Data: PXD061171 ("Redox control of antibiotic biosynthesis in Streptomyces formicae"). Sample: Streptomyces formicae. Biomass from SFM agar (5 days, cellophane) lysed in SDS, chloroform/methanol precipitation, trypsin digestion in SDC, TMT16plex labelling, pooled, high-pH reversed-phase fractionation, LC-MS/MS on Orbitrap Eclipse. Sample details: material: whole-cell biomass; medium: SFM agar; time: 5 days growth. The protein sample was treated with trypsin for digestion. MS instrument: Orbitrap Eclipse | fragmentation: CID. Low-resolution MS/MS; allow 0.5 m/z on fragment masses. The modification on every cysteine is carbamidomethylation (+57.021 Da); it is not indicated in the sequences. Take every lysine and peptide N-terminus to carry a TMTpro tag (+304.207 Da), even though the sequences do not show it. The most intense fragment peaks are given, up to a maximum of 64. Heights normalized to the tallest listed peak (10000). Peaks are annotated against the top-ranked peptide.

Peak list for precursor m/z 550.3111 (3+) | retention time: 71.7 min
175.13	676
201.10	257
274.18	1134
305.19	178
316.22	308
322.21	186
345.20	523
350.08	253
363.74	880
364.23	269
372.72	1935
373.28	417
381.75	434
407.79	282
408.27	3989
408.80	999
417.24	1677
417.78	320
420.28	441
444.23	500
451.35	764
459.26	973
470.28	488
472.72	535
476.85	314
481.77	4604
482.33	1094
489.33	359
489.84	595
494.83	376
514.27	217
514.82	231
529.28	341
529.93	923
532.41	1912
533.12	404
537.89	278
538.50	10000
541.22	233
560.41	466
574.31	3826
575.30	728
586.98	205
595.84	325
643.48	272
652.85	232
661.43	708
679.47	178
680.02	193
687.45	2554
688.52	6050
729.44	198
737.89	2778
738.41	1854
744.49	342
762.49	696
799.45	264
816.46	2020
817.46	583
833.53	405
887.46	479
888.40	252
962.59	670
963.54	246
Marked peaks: 175.13: y1; 274.18: y2; 345.20: y3; 459.26: y4; 574.31: y5; 687.45: y6; 816.46: y7; 408.80: y7 2+; 887.46: y8; 444.23: y8 2+; 494.83: y9 2+; 489.33: b2; 560.41: b3; 661.43: b4; 762.49: b5; 833.53: b6; 417.24: b6 2+; 962.59: b7; 481.77: b7 2+; 538.50: b8 2+; 595.84: b9 2+; 652.85: b10 2+; 688.52: b11 2+; 737.89: b12 2+; 799.45: y7-NH3; 643.48: b4-H2O; 744.49: b5-H2O; 408.27: b6-H2O 2+; 532.41: a3; 575.30: y5 isotope; 817.46: y7 isotope; 888.40: y8 isotope; 963.54: b7 isotope
Call: LAATTAELDNAVR (0.99)
Chemical formula: C64[13C]7H122N18[15N]2O24 | Precursor mass error: -0.1 ppm | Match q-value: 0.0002 | Protein: CobN component of cobalt chelatase involved in B12 biosynthesis (KY5_6081c, A0A291QHA5) | Position in protein: 835-847 | Species: Streptomyces formicae | Precursor neutral mass: 1647.911 Da | Order not fixed by the main ion series: L1-A2